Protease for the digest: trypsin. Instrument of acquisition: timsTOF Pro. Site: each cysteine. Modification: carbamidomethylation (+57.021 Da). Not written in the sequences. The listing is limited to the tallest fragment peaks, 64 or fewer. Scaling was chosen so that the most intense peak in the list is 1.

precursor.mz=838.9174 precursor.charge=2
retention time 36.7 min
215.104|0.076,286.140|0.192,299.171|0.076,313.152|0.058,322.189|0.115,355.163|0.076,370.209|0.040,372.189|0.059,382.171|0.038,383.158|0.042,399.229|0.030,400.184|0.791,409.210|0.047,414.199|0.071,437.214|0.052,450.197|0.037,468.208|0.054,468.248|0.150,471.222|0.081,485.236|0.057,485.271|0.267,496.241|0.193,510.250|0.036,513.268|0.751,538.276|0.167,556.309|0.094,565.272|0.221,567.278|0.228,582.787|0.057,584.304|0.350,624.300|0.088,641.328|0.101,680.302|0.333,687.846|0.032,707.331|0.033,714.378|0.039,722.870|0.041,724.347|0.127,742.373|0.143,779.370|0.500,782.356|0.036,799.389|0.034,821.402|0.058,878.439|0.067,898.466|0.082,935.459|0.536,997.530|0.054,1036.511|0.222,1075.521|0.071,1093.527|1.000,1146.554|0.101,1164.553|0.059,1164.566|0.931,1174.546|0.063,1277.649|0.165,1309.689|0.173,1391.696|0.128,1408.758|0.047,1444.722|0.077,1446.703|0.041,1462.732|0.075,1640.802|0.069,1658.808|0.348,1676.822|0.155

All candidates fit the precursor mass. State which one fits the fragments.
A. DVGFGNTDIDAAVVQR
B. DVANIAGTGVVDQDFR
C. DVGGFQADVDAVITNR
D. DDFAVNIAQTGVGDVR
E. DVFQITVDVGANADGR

B, DVANIAGTGVVDQDFR. b and y ion matches: 2 for A, 24 for B, 3 for C, 1 for D and 2 for E.

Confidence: high, 99%
Peak annotations:
m/z 322.189: y2
m/z 437.214: y3
m/z 565.272: y4
m/z 680.302: y5
m/z 779.370: y6
m/z 878.439: y7
m/z 935.459: y8
m/z 1036.511: y9
m/z 1093.527: y10
m/z 1164.566: y11
m/z 582.787: y11++
m/z 1277.649: y12
m/z 1391.696: y13
m/z 1462.732: y14
m/z 215.104: b2
m/z 286.140: b3
m/z 400.184: b4
m/z 513.268: b5
m/z 584.304: b6
m/z 641.328: b7
m/z 742.373: b8
m/z 799.389: b9
m/z 898.466: b10
m/z 997.530: b11
m/z 510.250: y9-NH3++
m/z 1075.521: y10-H2O
m/z 1146.554: y11-H2O
m/z 1444.722: y14-H2O
m/z 722.870: y14-H2O++
m/z 382.171: b4-H2O
m/z 383.158: b4-NH3
m/z 496.241: b5-NH3
m/z 567.278: b6-NH3
m/z 624.300: b7-NH3
m/z 372.189: a4
m/z 485.271: a5
m/z 556.309: a6
m/z 714.378: a8
m/z 1676.822: parent
m/z 299.171: int ANI
m/z 370.209: int ANIA